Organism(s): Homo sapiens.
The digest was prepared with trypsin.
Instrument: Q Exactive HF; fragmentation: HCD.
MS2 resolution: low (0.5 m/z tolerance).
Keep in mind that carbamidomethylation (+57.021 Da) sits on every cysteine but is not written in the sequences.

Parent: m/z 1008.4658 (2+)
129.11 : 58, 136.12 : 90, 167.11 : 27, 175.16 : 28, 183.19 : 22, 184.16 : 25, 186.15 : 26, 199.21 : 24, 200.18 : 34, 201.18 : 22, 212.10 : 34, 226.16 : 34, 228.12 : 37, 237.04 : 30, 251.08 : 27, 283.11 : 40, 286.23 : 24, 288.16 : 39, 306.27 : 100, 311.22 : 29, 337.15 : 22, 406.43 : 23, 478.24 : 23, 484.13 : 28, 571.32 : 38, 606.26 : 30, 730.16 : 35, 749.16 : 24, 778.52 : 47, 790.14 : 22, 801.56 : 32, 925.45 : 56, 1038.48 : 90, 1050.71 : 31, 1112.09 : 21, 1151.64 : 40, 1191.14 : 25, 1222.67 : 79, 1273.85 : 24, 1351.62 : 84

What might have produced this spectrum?
YTDDGLEAIIFTAQGDMR [99%]

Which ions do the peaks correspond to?
306.27 y2; 1038.48 y9; 1351.62 y12; 1222.67 y11; 925.45 y8; 778.52 y7; 1151.64 y10; 288.16 y2-18; 237.04 a2; 606.26 y5; 175.16 y1; 478.24 y4

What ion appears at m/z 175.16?
m/z 175.16 is assigned as y1, that is, the last residue (R), charge 1+.

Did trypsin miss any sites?
Zero missed sites.